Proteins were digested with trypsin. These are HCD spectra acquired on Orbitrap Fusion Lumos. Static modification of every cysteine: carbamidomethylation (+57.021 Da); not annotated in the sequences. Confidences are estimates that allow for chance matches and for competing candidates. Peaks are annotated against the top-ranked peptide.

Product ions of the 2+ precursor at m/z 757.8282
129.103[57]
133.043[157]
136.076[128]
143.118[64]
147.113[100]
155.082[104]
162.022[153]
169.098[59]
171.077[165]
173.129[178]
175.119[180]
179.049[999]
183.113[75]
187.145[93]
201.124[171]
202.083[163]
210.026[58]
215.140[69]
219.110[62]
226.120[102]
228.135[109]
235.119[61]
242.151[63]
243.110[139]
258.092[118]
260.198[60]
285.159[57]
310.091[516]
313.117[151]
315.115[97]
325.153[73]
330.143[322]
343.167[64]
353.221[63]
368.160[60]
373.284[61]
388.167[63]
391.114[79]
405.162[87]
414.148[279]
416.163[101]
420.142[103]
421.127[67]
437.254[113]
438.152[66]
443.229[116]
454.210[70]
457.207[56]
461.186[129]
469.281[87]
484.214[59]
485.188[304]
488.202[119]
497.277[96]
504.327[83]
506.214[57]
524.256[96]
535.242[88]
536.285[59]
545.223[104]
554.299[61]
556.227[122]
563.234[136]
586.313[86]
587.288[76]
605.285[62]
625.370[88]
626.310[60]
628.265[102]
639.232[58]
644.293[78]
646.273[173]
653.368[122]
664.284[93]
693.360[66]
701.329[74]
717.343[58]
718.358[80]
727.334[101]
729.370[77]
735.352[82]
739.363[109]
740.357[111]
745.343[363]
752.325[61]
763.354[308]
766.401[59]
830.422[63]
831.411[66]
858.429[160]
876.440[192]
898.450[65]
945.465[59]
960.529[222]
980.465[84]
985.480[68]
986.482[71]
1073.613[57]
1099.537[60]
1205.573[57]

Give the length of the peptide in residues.
It contains 13 residues.

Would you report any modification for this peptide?
Negative.

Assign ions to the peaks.
y1 +C 179.049
y2 +M 310.091
y3 +Q 438.152
y5 +SN 639.232
y6 +I 752.325
b4 416.163
b5 +F 563.234
b6 +T 664.284
b7 +V 763.354
b8 +I 876.440
b11 +SNQ 1205.573
y3-H2O 420.142
y3-NH3 421.127
b5-H2O 545.223
b6-H2O 646.273
b7-H2O 745.343
b8-H2O 858.429
b9-H2O 945.465
a3 228.135
a4 388.167
a5 535.242
int. GPC 315.115
int. SNQ 330.143
int. PCF 405.162
int. ISNQ 443.229
int. SNQM 461.186
int. PCFT 506.214
int. PCFTV 605.285
Imm-C(cam) 133.043

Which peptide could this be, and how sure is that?
TGPCFTVISNQMC, very high, 99%